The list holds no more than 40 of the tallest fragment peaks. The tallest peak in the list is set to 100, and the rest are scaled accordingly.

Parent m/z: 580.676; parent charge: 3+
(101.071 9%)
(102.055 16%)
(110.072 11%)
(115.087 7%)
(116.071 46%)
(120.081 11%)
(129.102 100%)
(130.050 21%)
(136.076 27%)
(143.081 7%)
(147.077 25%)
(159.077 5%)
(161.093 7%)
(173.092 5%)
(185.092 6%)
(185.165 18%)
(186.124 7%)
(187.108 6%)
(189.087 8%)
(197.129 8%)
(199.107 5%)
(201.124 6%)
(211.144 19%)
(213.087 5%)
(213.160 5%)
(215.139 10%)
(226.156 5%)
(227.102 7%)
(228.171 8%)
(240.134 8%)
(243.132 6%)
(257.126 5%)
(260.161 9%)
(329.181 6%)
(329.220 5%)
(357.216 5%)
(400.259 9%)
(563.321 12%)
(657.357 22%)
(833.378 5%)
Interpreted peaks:
657.357 → y6+
329.181 → y6++
189.087 → b2+
129.102 → y1-H2O+
186.124 → y2-H2O+
187.108 → y2-NH3+
161.093 → a2+
102.055 → imm. E
Hits:
  STGAAKAVGKVIPELNGK (60%)
  something else (40%)
Observed mass: 1739.006 Da

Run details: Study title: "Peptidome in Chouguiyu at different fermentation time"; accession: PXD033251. Organism of origin: Siniperca chuatsi. The study profiles the peptidome of Chouguiyu, a traditional fermented mandarin fish, after 0, 4 and 8 days of fermentation, with three samples per time point. It aims to identify ACE inhibitory peptides, their precursor proteins, and the microbes whose proteases may form them. The sample: material: fermented fish (Chouguiyu); treatment: spontaneous fermentation; time: 8 days fermentation; extract: peptide extract (0.01 M HCl, ethanol deproteinised). Data were acquired on peptides that had not been treated with a protease. Instrument used: Q Exactive HF. Fragmentation used: HCD.